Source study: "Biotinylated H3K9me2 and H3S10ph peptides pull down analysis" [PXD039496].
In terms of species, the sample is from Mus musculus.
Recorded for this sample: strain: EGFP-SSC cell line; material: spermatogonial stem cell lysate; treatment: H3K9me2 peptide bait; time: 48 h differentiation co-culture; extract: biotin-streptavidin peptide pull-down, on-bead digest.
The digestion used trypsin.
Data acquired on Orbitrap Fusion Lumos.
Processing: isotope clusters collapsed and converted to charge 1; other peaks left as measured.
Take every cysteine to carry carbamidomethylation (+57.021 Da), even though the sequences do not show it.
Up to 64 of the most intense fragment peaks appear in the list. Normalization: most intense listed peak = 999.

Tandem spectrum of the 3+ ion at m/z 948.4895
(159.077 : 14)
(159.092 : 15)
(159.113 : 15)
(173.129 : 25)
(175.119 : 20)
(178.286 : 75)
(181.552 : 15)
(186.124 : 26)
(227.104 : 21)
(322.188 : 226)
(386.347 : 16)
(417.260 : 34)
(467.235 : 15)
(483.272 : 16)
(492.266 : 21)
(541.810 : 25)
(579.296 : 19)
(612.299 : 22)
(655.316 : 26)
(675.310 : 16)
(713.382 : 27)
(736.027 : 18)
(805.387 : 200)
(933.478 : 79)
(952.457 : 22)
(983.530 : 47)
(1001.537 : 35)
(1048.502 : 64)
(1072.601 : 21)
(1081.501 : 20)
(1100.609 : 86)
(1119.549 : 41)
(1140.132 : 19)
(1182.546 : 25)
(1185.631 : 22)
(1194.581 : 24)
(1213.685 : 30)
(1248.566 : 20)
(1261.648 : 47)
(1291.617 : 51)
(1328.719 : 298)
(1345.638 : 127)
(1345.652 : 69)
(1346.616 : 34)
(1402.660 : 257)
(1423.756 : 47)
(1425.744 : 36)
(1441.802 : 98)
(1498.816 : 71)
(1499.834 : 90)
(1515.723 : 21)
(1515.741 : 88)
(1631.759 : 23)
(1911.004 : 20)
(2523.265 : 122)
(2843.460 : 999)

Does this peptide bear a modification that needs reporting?
No, none.

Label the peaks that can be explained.
y1+ at 175.119, y2+ at 322.188, y5+ at 579.296, y7+ at 805.387, y8+ at 933.478, y8++ at 467.235, y9+ at 1048.502, y10+ at 1119.549, y11+ at 1248.566, y12+ at 1345.638, y13+ at 1402.660, y14+ at 1515.741, b3+ at 417.260, b9+ at 1001.537, b10+ at 1100.609, b11+ at 1213.685, b12+ at 1328.719, b13+ at 1441.802, b14+ at 1498.816, b18+ at 1911.004, b24++ at 1261.648, b9-H2O+ at 983.530, b9-H2O++ at 492.266, b10-H2O++ at 541.810, precursor+ at 2843.460, int. PE at 227.104

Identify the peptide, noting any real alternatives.
LFRPEGLTSVIDLGPEADKPEAADFR
Probability: 99%

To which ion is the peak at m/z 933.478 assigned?
The m/z 933.478 peak is y8+, meaning the last 8 residues (KPEAADFR), charge 1+.